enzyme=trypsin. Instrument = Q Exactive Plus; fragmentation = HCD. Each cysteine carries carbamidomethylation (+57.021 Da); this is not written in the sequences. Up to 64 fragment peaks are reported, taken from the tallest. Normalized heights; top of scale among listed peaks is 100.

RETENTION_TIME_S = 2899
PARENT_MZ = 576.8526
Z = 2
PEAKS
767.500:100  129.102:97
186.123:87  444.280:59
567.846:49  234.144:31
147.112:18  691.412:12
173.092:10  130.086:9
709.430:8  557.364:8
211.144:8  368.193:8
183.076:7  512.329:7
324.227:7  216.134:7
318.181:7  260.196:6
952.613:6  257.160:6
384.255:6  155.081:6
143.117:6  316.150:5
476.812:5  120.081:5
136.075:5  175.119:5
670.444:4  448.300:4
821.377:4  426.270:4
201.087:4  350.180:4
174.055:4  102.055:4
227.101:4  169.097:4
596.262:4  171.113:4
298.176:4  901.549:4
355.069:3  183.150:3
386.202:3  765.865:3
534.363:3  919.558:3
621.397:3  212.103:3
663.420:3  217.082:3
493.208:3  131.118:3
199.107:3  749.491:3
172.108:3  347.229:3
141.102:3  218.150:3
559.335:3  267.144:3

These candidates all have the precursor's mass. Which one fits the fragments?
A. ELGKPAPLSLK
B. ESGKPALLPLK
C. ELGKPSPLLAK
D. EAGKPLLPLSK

Best fit: D
The b and y ions that match come to 5 for A, 4 for B, 3 for C and 15 for D.

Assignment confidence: very strong, 99%
Ions assigned: 767.500 (y7), 129.102 (y1-H2O), 186.123 (internal-GK), 444.280 (y4), 567.846 (p-H2O 2+), 234.144 (y2), 147.112 (y1), 691.412 (b7-H2O), 173.092 (a2), 130.086 (y1-NH3), 557.364 (y5), 211.144 (internal-PL), 368.193 (b4-H2O), 183.076 (b2-H2O), 512.329 (y10 2+), 324.227 (internal-PLL), 216.134 (y2-H2O), 952.613 (y9), 257.160 (internal-AGK), 384.255 (y7 2+), 476.812 (y9 2+), 670.444 (y6), 448.300 (y8 2+), 426.270 (y4-H2O), 201.087 (b2), 102.055 (a1), 298.176 (internal-PLS), 901.549 (b9-H2O), 183.150 (internal-PL-CO), 386.202 (b4), 534.363 (internal-PLLPL), 919.558 (b9), 621.397 (internal-PLLPLS), 749.491 (y7-H2O), 347.229 (y3)